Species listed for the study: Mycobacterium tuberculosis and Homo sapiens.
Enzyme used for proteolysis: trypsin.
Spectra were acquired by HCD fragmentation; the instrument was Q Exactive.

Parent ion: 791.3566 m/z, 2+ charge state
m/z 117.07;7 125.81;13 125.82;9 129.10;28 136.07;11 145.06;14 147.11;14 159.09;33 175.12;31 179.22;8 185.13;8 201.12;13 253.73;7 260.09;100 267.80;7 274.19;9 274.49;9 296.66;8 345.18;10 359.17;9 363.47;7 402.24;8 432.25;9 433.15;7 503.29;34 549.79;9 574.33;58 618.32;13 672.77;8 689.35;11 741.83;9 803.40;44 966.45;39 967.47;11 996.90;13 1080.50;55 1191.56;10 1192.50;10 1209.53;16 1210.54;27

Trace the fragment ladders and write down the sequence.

The precursor ion (m/z 791.3566, charge 2+) has a neutral mass of 1580.699 Da.

y fragments, read from the C-terminus, starting with one water and one proton (19.018):
y1 175.12: +156.10 = R
y2 274.19: +99.07 = V
y3 402.24: +128.05 = Q
y4 503.29: +101.05 = T
y5 574.33: +71.04 = A
y6 689.35: +115.02 = D
y7 803.40: +114.05 = N
y8 966.45: +163.05 = Y
y9 1080.50: +114.05 = N
y10 1209.53: +129.03 = E
From the end of the y ladder to the whole peptide (MH+): 372.18 = a gap consistent with W + W

b ions, from the N-terminus, starting at a proton (1.007):
b2 145.06: +144.05 = possibly G + S (order not shown)
b3 260.09: +115.03 = D

The complement of y 1209.53 lies 113.09 from b 260.09: L/I

Partial sequence: {144.05}DLENYNDATQVR. L stands for leucine or isoleucine, which have the same mass.

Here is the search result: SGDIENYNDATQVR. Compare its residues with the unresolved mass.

SG accounts for the 144.05 gap (calc. 144.053).
The peptide's calculated mass is 1580.707 Da.

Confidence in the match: confident, 99%
Annotation:
a2 117.07
immonium Y 136.07
b2 145.06
y1 175.12
b3 260.09
y2 274.19
y3 402.24
y4 503.29
y5 574.33
y6 689.35
y7 803.40
y8 966.45
y9 1080.50
y10-NH3 1192.50
y10 1209.53